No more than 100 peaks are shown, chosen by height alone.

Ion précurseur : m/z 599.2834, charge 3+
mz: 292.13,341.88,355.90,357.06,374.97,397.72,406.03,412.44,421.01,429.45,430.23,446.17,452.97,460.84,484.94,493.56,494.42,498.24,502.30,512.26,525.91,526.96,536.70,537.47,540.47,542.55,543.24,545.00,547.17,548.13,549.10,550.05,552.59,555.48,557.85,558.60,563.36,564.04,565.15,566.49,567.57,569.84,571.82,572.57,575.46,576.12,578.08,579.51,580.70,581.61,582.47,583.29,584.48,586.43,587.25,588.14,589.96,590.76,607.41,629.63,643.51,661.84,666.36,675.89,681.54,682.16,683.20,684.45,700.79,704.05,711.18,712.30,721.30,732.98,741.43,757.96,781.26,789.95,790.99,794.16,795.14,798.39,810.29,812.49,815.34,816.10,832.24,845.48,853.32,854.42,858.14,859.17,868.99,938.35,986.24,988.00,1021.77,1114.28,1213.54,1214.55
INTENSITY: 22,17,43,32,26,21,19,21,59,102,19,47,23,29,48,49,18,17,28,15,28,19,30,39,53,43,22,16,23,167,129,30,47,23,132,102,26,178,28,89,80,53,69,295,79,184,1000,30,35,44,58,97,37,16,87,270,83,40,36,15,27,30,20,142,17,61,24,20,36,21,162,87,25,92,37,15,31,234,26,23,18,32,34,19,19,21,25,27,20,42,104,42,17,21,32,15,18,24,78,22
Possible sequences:
#1 RNYNYM(ox)QQVHNNKA, 99%
Mods: oxidation on M6; Intensity explained: 27%; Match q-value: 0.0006; From protein: RpiR family transcriptional regulator (C8U37_12049, A0A2T5IDC1); Residues: 238-251; Measured neutral mass: 1794.828 Da
Identified fragments: b6++ at 429.45; y4 at 446.17; y9++ at 543.24; b4 at 548.13; b8++ at 557.85; y5 at 583.29; y5 isotope at 584.48; b10++ at 675.89; b5 at 711.18; b5 isotope at 712.30; b11++ at 732.98; b12++ at 789.95; y7 at 810.29; b6 at 858.14; b6 isotope at 859.17; y8 at 938.35; b7 at 986.24; b8 at 1114.28; b9 at 1213.54; b9 isotope at 1214.55

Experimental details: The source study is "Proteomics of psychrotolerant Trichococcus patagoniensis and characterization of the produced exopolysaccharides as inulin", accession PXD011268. Species sampled: Trichococcus patagoniensis. Digestion: trypsin. MS/MS on LTQ Orbitrap, fragmentation by CID. Fragment masses are of low resolution, good to about 0.5 m/z.